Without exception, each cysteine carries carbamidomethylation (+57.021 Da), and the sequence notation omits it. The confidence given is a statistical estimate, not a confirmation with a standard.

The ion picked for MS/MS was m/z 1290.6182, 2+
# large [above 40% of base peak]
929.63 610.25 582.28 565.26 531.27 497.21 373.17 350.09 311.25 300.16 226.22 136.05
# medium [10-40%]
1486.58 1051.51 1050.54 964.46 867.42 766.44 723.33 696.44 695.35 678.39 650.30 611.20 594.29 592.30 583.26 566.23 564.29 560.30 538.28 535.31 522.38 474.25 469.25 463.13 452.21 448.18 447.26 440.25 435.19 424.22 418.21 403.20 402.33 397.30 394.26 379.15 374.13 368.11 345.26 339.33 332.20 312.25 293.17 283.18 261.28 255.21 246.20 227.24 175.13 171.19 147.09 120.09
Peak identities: 147.09 -> y1, 246.20 -> y2, 522.38 -> y4, 766.44 -> y6, 867.42 -> y7, 929.63 -> y16(2+), 171.19 -> b2, 300.16 -> b3, 463.13 -> b4, 610.25 -> b5, 723.33 -> b6, 1050.54 -> y18-H2O(2+), 592.30 -> b5-H2O, 435.19 -> a4, 582.28 -> a5, 120.09 -> F immonium, 136.05 -> Y immonium, 611.20 -> b5 isotope
First choice: LGEYFLPQFPTGDM[+15.9949]TTEDYLVK
Reliability: 0.90
PTMs: oxidation on M14 | Formula: C119H174N24O38S | Calculated monoisotopic mass: 2579.2142 Da | Error: +3.0 ppm | Share of listed intensity explained: 32% | Cleavages seen: 10 of 21 | Order not fixed by the main ion series: L1-G2, P7-T15, E17-D18, Y19-L20

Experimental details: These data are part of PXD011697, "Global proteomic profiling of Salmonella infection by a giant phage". Sampled organism(s): Salmonella phage SPN3US. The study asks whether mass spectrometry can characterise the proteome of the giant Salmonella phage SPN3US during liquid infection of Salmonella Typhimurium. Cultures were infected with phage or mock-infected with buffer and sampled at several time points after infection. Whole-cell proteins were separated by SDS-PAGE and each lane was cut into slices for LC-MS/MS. Proteins were proteolysed with trypsin. The instrument was Orbitrap Fusion Lumos. Expect fragment mass errors of up to 0.5 m/z.